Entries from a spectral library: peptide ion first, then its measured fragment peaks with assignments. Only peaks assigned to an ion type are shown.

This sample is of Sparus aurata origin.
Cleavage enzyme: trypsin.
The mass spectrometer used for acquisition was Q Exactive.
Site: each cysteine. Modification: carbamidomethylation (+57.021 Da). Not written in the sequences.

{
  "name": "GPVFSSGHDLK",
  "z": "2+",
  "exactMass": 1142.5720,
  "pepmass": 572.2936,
  "m_z": [155.081, 127.087, 110.072, 890.434, 254.150, 743.368, 226.155, 86.097, 147.113, 129.102, 195.087, 84.081, 260.197, 130.086, 169.133, 656.334, 397.146, 120.081, 569.303, 989.499, 167.092, 310.113, 725.355, 236.140, 375.223, 197.128, 369.151, 872.420, 884.386, 253.092, 543.782, 366.174],
  "i": [1000, 538, 455, 285, 281, 253, 244, 216, 203, 176, 157, 147, 132, 105, 96, 94, 92, 83, 80, 66, 59, 58, 54, 45, 35, 35, 33, 33, 33, 31, 31, 30],
  "assignment": ["b2", "a2", "immonium H", "y8", "b3", "y7", "a3", "immonium L/I", "y1", "y1-H2O", "int. GH", "immonium K-NH3", "y2", "y1-NH3", "int. PV-CO", "y6", "int. SGHD", "immonium F", "y5", "y9", "int. GH-CO", "int. GHD", "y7-H2O", "b3-H2O", "y3", "int. PV", "int. SSGH", "y8-H2O", "b9", "int. HD", "y10^2", "int. HDL"]
}
P(correct): 0.99